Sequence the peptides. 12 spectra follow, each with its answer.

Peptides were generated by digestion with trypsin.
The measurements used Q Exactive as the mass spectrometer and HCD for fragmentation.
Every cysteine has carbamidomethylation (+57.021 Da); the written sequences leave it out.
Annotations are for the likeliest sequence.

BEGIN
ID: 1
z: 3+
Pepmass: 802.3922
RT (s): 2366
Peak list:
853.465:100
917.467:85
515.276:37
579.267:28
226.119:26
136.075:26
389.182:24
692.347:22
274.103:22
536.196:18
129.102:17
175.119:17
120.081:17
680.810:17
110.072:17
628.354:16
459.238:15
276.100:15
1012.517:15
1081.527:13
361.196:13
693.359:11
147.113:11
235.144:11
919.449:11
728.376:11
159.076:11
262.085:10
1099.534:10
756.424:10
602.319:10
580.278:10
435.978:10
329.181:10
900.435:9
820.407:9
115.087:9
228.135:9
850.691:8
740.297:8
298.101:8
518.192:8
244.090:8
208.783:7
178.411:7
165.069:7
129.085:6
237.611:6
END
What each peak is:
mz,ion
175.12,y_1 +R
361.20,y_2 +W
579.27,y_4 +AM(+15.99)
692.35,y_5 +I
820.41,y_6 +Q
917.47,y_7 +P
459.24,y_7^2
159.08,b_2 +TG
329.18,b_4 +LG
728.38,b_7 +YVH
1012.52,b_10 +NGL
1099.53,b_11 +S
680.81,b_13^2 +NM(+15.99)
628.35,y_5-CH4SO
853.47,y_7-CH4SO
900.44,y_7-NH3
1081.53,b_11-H2O
226.12,int. QP
228.14,int. GLG
262.09,int. NM(+15.99)
276.10,int. M(+15.99)Q
110.07,H immonium
136.08,Y immonium
Proposed peptide: TGLGYVHNGLSNM(+15.99)QPQIAM(+15.99)WR
Chance of being right: 0.99
Could also be: none
Mods: oxidation on M13 and oxidation on M19; Formula: C104H161N31O31S2; Calculated mass: 2404.1416 Da; Backbone bonds with an ion: 12 of 20; Precursor neutral mass: 2404.155 Da; Order not fixed by the main ion series: T1-G2, L3-G4, Y5-H7, N8-L10, N12-M13, A18-M19

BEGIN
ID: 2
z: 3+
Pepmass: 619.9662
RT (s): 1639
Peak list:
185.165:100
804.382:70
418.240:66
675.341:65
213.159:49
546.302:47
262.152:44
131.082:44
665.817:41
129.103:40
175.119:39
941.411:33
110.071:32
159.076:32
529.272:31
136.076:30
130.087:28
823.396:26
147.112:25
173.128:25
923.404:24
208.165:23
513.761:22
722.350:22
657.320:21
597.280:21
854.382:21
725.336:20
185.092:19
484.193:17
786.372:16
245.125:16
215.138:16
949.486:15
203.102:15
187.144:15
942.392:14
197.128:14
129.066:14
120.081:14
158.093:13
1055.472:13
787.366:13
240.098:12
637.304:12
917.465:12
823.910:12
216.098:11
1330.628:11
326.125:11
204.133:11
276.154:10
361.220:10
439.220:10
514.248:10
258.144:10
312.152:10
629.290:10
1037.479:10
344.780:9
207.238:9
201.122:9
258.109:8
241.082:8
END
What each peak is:
mz,ion
175.12,y_1 +R
262.15,y_2 +S
361.22,y_3 +V
418.24,y_4 +G
546.30,y_5 +Q
675.34,y_6 +E
804.38,y_7 +E
917.47,y_8 +L
159.08,b_2 +SA
216.10,b_3 +G
484.19,b_5 +MH
597.28,b_6 +L
725.34,b_7 +Q
854.38,b_8 +E
941.41,b_9 +S
158.09,y_1-NH3
245.13,y_2-NH3
529.27,y_5-NH3
786.37,y_7-H2O
787.37,y_7-NH3
923.40,b_9-H2O
1037.48,b_10-NH3
131.08,a_2
129.07,int. AG
173.13,int. SL-CO
201.12,int. SL
240.10,int. QE-H2O
258.11,int. QE
110.07,H immonium
Proposed peptide: SAGMHLQESLEEQGVSR
Chance of being right: 0.99
Could also be: none
Mods: none; Formula: C75H124N24O29S; Calculated mass: 1856.8687 Da; Backbone bonds with an ion: 14 of 16; Precursor neutral mass: 1856.877 Da; Order not fixed by the main ion series: S1-A2, M4-H5

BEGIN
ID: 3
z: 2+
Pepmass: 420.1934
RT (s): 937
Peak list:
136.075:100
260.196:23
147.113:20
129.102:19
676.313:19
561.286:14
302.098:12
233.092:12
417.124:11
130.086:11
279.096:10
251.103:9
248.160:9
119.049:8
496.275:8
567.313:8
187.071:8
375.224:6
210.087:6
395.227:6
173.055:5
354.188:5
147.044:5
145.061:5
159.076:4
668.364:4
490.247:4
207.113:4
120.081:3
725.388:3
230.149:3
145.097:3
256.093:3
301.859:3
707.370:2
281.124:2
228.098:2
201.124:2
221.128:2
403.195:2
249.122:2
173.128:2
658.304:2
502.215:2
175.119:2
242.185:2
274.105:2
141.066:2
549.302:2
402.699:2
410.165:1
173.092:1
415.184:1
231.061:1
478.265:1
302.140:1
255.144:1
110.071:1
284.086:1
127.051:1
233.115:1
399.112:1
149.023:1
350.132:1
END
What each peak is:
mz,ion
147.11,y_1 +K
260.20,y_2 +L
375.22,y_3 +D
490.25,y_4 +D
561.29,y_5 +A
676.31,y_6 +D
279.10,b_2 +YD
350.13,b_3 +A
129.10,y_1-H2O
130.09,y_1-NH3
242.19,y_2-H2O
658.30,y_6-H2O
251.10,a_2
159.08,int. DA-CO
187.07,int. DA
231.06,int. DD
302.10,int. DAD
415.18,int. ADDL
417.12,int. DADD
136.08,Y immonium
Proposed peptide: YDADDLK
Chance of being right: 0.99
Could also be: none
Mods: none; Formula: C36H54N8O15; Calculated mass: 838.3709 Da; Backbone bonds with an ion: 6 of 6; Precursor neutral mass: 838.372 Da; Order not fixed by the main ion series: none

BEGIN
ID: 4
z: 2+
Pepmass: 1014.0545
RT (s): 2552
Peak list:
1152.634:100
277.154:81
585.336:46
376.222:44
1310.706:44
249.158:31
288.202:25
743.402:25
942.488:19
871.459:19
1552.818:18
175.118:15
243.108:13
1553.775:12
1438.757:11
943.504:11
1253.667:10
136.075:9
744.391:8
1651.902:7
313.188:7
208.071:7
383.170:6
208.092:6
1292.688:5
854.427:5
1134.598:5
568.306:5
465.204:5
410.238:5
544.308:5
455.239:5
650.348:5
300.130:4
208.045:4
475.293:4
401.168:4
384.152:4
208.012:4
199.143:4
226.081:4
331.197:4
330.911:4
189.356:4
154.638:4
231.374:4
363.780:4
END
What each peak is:
mz,ion
175.12,y_1 +R
288.20,y_2 +I
585.34,y_5 +PAE
743.40,y_7 +GT
871.46,y_8 +Q
942.49,y_9 +A
1152.63,y_11 +PL
1253.67,y_12 +T
1310.71,y_13 +G
1438.76,y_14 +Q
1552.82,y_15 +N
277.15,b_2 +IY
376.22,b_3 +V
475.29,b_4 +V
568.31,y_5-NH3
854.43,y_8-NH3
1292.69,y_13-H2O
249.16,a_2
199.14,int. VV
243.11,int. NQ
300.13,int. NQG
313.19,int. VVN
410.24,int. PLAQ
136.08,Y immonium
Proposed peptide: IYVVNQGTPLAQGTPAEIR
Chance of being right: 0.99
Could also be: none
Mods: none; Formula: C90H147N25O28; Calculated mass: 2026.0847 Da; Backbone bonds with an ion: 13 of 18; Precursor neutral mass: 2026.094 Da; Order not fixed by the main ion series: I1-Y2, P9-L10, G13-T14, P15-E17

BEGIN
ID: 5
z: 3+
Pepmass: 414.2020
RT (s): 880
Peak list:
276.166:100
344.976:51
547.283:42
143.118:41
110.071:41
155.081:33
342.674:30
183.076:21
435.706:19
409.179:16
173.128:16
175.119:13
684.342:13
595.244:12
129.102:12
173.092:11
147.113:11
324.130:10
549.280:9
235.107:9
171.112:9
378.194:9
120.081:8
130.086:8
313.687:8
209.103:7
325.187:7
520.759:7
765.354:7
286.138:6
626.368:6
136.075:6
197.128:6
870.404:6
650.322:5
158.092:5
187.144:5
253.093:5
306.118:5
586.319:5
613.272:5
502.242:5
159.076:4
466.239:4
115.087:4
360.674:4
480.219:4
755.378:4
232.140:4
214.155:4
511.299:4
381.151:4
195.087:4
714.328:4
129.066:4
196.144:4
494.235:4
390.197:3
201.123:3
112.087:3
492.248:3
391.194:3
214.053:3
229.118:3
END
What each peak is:
mz,ion
175.12,y_1 +R
276.17,y_2 +T
391.19,y_3 +D
547.28,y_5 +GV
684.34,y_6 +H
342.67,y_6^2
755.38,y_7 +A
378.19,y_7^2
870.40,y_8 +D
435.71,y_8^2
492.25,y_9^2 +I
520.76,y_10^2 +G
158.09,y_1-NH3
183.08,b_2-H2O
173.09,a_2
129.07,int. AG
143.12,int. GI-CO
171.11,int. GI
195.09,int. HG
201.12,int. ID-CO
209.10,int. AH
229.12,int. ID
286.14,int. GID
324.13,int. DAH
381.15,int. DAHG
409.18,int. HGVD
110.07,H immonium
112.09,R-NH3 immonium
Proposed peptide: EAGIDAHGVDTR
Chance of being right: 0.99
Could also be: none
Mods: none; Formula: C50H81N17O20; Calculated mass: 1239.5844 Da; Backbone bonds with an ion: 9 of 11; Precursor neutral mass: 1239.584 Da; Order not fixed by the main ion series: E1-A2, G8-V9

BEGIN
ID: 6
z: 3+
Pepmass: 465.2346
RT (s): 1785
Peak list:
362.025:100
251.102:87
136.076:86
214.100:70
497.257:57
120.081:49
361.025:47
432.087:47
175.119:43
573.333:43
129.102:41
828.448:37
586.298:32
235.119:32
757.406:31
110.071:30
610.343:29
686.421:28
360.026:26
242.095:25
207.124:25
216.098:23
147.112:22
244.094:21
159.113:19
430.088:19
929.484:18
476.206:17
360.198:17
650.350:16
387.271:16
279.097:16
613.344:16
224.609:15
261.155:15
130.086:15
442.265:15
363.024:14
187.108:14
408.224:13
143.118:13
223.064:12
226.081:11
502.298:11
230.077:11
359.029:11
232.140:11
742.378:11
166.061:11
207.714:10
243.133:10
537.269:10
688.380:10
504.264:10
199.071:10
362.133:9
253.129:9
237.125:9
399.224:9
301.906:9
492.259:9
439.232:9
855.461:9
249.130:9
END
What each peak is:
mz,ion
175.12,y_1 +R
232.14,y_2 +G
360.20,y_3 +Q
497.26,y_4 +H
249.13,y_4^2
610.34,y_5 +I
757.41,y_6 +F
828.45,y_7 +A
929.48,y_8 +T
187.11,b_2 +VS
159.11,a_2
110.07,H immonium
120.08,F immonium
136.08,Y immonium
Proposed peptide: VSDYTAFIHQGR
Chance of being right: 0.99
Could also be: none
Mods: none; Formula: C62H92N18O19; Calculated mass: 1392.6786 Da; Backbone bonds with an ion: 9 of 11; Precursor neutral mass: 1392.682 Da; Order not fixed by the main ion series: V1-S2, D3-Y4

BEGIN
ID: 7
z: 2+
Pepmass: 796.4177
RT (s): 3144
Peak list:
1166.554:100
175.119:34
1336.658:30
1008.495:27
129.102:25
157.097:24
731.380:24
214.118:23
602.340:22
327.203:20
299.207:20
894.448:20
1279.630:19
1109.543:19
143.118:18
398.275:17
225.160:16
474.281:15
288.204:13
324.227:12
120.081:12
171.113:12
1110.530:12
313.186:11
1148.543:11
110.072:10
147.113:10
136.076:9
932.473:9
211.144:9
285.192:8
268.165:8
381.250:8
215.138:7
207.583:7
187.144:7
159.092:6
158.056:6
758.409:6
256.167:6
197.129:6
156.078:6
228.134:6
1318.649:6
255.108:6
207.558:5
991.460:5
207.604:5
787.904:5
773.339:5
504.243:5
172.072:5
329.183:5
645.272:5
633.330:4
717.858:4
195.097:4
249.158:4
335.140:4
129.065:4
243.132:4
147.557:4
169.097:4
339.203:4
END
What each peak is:
mz,ion
175.12,y_1 +R
288.20,y_2 +L
474.28,y_3 +W
602.34,y_4 +Q
731.38,y_5 +E
894.45,y_6 +Y
1008.50,y_7 +N
1109.54,y_8 +T
1166.55,y_9 +G
1279.63,y_10 +L
1336.66,y_11 +G
157.10,b_2 +VG
256.17,b_3 +V
313.19,b_4 +G
991.46,y_7-NH3
1148.54,y_9-H2O
1318.65,y_11-H2O
129.10,a_2
285.19,a_4
787.90,precursor-NH3^2
143.12,int. GL-CO
171.11,int. GL
214.12,int. GVG
228.13,int. GLG
327.20,int. GVGL
329.18,int. GLGT
136.08,Y immonium
159.09,W immonium
Proposed peptide: VGVGLGTNYEQWLR
Chance of being right: 0.99
Could also be: none
Mods: none; Formula: C72H110N20O21; Calculated mass: 1590.8154 Da; Backbone bonds with an ion: 12 of 13; Precursor neutral mass: 1590.821 Da; Order not fixed by the main ion series: V1-G2

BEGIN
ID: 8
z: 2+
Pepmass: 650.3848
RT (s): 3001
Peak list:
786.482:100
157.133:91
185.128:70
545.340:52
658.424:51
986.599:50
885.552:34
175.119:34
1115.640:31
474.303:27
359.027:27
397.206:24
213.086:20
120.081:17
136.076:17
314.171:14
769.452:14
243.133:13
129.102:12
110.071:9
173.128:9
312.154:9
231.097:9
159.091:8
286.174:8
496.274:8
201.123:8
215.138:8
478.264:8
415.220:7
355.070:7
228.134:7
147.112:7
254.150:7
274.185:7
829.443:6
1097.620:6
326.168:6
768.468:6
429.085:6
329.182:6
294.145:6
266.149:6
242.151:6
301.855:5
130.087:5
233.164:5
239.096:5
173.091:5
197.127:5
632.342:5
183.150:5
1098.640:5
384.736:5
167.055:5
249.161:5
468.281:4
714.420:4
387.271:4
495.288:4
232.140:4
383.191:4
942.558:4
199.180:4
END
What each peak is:
mz,ion
175.12,y_1 +R
274.19,y_2 +V
387.27,y_3 +L
474.30,y_4 +S
545.34,y_5 +A
658.42,y_6 +L
786.48,y_7 +Q
885.55,y_8 +V
986.60,y_9 +T
1115.64,y_10 +E
185.13,b_2 +AL
314.17,b_3 +E
415.22,b_4 +T
768.47,y_7-H2O
769.45,y_7-NH3
384.74,y_7-H2O^2
1097.62,y_10-H2O
397.21,b_4-H2O
496.27,b_5-H2O
157.13,a_2
286.17,a_3
173.13,int. TV-CO
201.12,int. TV
213.09,int. ET-H2O
215.14,int. LE-CO
228.13,int. VQ
231.10,int. ET
242.15,int. QL
243.13,int. LE
329.18,int. TVQ
Proposed peptide: ALETVQLASLVR
Chance of being right: 0.99
Could also be: none
Mods: none; Formula: C57H102N16O18; Calculated mass: 1298.7558 Da; Backbone bonds with an ion: 10 of 11; Precursor neutral mass: 1298.755 Da; Order not fixed by the main ion series: A1-L2

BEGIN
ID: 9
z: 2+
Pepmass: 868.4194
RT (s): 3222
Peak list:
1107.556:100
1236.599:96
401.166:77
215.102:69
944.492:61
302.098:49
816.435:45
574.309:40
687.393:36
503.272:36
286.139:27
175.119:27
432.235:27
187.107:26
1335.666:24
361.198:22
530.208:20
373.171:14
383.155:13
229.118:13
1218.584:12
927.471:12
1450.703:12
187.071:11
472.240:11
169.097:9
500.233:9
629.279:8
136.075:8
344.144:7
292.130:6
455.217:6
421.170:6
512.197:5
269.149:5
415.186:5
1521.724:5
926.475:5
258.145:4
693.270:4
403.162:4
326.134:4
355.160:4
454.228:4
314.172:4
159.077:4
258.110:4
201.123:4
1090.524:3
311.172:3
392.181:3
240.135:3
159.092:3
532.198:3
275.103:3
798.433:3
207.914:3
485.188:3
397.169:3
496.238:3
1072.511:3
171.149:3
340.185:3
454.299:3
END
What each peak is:
mz,ion
175.12,y_1 +R
361.20,y_2 +W
432.24,y_3 +A
503.27,y_4 +A
574.31,y_5 +A
687.39,y_6 +L
816.44,y_7 +E
944.49,y_8 +Q
1107.56,y_9 +Y
1236.60,y_10 +E
1335.67,y_11 +V
1450.70,y_12 +D
1521.72,y_13 +A
215.10,b_2 +VD
286.14,b_3 +A
401.17,b_4 +D
500.23,b_5 +V
629.28,b_6 +E
926.48,y_8-H2O
927.47,y_8-NH3
1090.52,y_9-NH3
1218.58,y_10-H2O
383.16,b_4-H2O
187.11,a_2
258.15,a_3
373.17,a_4
472.24,a_5
159.08,int. DA-CO
187.07,int. DA
201.12,int. VE-CO
229.12,int. VE
258.11,int. QE
292.13,int. YQ
302.10,int. DAD
314.17,int. ELA
326.13,int. DVE-H2O
344.14,int. DVE
392.18,int. VEY
403.16,int. EYQ-H2O
421.17,int. EYQ
136.08,Y immonium
159.09,W immonium
Proposed peptide: VDADVEYQELAAAWR
Chance of being right: 0.99
Could also be: none
Mods: none; Formula: C77H114N20O26; Calculated mass: 1734.8213 Da; Backbone bonds with an ion: 13 of 14; Precursor neutral mass: 1734.824 Da; Order not fixed by the main ion series: V1-D2

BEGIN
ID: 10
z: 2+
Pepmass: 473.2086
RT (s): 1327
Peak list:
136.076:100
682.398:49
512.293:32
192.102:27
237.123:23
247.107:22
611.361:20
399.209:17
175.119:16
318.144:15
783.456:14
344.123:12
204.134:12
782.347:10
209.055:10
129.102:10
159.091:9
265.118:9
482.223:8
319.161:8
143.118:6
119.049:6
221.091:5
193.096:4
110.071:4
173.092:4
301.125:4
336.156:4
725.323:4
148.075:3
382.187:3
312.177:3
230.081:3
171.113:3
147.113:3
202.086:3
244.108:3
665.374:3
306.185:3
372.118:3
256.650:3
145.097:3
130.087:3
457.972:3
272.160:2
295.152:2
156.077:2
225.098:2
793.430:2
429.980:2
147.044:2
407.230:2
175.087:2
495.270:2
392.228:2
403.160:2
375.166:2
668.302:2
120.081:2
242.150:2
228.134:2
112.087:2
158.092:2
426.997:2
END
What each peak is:
mz,ion
147.11,y_1 +K
204.13,y_2 +G
319.16,y_3 +D
482.22,y_4 +Y
668.30,y_5 +W
725.32,y_6 +G
782.35,y_7 +G
221.09,b_2 +YG
129.10,y_1-H2O
130.09,y_1-NH3
193.10,a_2
136.08,Y immonium
159.09,W immonium
Proposed peptide: YGGWYDGK
Chance of being right: 0.99
Could also be: none
Mods: none; Formula: C45H56N10O13; Calculated mass: 944.4028 Da; Backbone bonds with an ion: 7 of 7; Precursor neutral mass: 944.403 Da; Order not fixed by the main ion series: none

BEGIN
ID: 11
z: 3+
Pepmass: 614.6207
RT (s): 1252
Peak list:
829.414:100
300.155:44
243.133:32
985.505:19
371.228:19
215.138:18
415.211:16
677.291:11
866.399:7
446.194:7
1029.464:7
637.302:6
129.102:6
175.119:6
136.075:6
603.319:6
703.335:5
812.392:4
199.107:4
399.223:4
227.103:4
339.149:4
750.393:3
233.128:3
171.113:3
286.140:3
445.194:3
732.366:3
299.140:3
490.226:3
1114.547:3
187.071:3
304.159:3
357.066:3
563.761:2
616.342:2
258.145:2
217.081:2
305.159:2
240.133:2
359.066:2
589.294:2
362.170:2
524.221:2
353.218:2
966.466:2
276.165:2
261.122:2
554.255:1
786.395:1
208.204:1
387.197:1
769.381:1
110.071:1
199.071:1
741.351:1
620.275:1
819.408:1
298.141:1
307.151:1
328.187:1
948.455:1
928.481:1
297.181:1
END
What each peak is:
mz,ion
175.12,y_1 +R
304.16,y_2 +E
677.29,y_5 +PEM(+15.99)
339.15,y_5^2
524.22,b_5
637.30,b_6 +L
750.39,b_7 +L
966.47,b_9 +SE
387.20,y_3-CH4SO
307.15,y_5-CH4SO^2
741.35,y_6-CH4SO
812.39,y_7-CH4SO
620.28,b_6-NH3
819.41,b_8-H2O
948.46,b_9-H2O
110.07,H immonium
Proposed peptide: SGHQNLLSEAQPEM(+15.99)ER
Chance of being right: 0.90
Could also be: none
Mods: oxidation on M14; Formula: C74H120N24O29S; Calculated mass: 1840.8374 Da; Backbone bonds with an ion: 7 of 15; Precursor neutral mass: 1840.840 Da; Order not fixed by the main ion series: S1-N5, S8-E9, A10-Q11, P12-M14

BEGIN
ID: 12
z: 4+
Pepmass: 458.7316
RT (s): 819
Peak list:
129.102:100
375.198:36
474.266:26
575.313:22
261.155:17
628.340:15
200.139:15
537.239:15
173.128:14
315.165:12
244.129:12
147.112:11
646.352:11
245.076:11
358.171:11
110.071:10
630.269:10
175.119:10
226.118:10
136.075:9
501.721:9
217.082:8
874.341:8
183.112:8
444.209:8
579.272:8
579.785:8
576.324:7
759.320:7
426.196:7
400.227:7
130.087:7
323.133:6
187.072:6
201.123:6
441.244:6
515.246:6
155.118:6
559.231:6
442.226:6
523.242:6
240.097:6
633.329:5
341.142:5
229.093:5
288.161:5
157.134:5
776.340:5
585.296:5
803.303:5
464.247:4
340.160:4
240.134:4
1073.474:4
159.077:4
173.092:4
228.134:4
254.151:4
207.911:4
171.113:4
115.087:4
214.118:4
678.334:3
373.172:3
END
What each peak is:
mz,ion
147.11,y_1 +K
261.16,y_2 +N
375.20,y_3 +N
474.27,y_4 +V
575.31,y_5 +T
288.16,y_5^2
646.35,y_6 +A
200.14,b_2 +AK
315.17,b_3 +D
444.21,b_4 +E
515.25,b_5 +A
630.27,b_6 +D
759.32,b_7 +E
501.72,b_9^2 +KD
1073.47,b_10 +A
537.24,b_10^2
129.10,y_1-H2O
130.09,y_1-NH3
244.13,y_2-NH3
358.17,y_3-NH3
628.34,y_6-H2O
464.25,y_9-H2O^2
183.11,b_2-NH3
426.20,b_4-H2O
159.08,int. AD-CO
173.09,int. AT
173.13,int. TV-CO
187.07,int. AD
201.12,int. TV
214.12,int. VN
217.08,int. DE-CO
229.09,int. NN
245.08,int. DE
373.17,int. KDE
Proposed peptide: AKDEADEKDAIATVNNK
Chance of being right: 0.99
Could also be: none
Mods: none; Formula: C75H126N22O31; Calculated mass: 1830.8959 Da; Backbone bonds with an ion: 14 of 16; Precursor neutral mass: 1830.897 Da; Order not fixed by the main ion series: A1-K2, K8-D9